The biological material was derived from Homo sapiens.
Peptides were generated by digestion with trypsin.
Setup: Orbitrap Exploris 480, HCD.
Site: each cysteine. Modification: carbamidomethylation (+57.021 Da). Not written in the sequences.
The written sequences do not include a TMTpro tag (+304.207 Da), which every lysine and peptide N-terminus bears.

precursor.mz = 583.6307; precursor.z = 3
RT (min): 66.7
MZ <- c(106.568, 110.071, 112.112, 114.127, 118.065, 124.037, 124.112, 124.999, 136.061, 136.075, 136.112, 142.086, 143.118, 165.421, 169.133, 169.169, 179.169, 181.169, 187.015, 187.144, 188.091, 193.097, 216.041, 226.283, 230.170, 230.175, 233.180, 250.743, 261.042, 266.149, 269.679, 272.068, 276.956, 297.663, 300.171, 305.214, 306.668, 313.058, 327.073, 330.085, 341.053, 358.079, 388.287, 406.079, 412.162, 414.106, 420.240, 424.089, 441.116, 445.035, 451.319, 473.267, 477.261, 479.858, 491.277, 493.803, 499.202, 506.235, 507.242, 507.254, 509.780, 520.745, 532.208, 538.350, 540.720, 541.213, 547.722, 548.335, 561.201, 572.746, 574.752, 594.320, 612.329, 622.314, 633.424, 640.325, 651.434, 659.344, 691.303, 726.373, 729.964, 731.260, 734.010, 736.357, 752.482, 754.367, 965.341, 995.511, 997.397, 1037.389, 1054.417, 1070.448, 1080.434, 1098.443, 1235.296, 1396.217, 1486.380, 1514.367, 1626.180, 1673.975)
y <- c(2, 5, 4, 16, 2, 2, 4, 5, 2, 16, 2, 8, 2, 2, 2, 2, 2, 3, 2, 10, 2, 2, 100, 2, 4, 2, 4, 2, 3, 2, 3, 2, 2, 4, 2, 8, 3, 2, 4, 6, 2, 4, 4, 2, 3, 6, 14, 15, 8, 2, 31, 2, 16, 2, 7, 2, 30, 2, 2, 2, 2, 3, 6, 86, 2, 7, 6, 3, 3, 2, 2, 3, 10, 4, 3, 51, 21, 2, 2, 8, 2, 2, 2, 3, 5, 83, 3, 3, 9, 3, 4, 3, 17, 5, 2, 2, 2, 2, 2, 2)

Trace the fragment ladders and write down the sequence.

The uncharged mass of the precursor at m/z 583.6307 (3+) is 1747.870 Da.

y ions in order from the C-terminus, measured from water plus a proton (19.018):
y1 451.319: +432.301 = K(+304.21)
y2 538.350: +87.031 = S
y3 651.434: +113.084 = L/I
y4 752.482: +101.048 = T
y5 995.511: +243.029 = Y(+79.97)
Mass difference, last y ion to MH+: 753.37 = unidentified residues

b ladder from the N-terminus, baseline proton = 1.007:
b1 420.240: +419.233 = D with the terminal +304.21
b2 477.261: +57.021 = G
b3 640.325: +163.064 = Y
b4 754.367: +114.042 = N
b5 997.397: +243.030 = Y(+79.97)
b6 1098.443: +101.046 = T
Subtract the last b ion from the whole peptide (MH+, less water): 632.42 = unidentified residues

matched_peptide = DGYNY[+79.9663]TLSK; calculated_mass = 1747.868 Da. Note that the steps do not separate L from I.

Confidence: 0.99
Explained peaks: {"216.041": "imm(Y(ph))", "538.350": "y2", "754.367": "b4", "640.325": "b3", "451.319": "y1", "651.434": "y3", "1080.434": "b6-H2O", "477.261": "b2", "136.075": "imm(Y)", "420.240": "b1", "612.329": "a3", "997.397": "b5", "305.214": "intact tag", "726.373": "a4", "330.085": "internal NY[+79.9663]-CO", "752.482": "y4", "1098.443": "b6", "622.314": "b3-H2O", "358.079": "internal NY[+79.9663]", "995.511": "y5", "633.424": "y3-H2O", "736.357": "b4-H2O", "269.679": "y2²⁺", "1070.448": "a6"}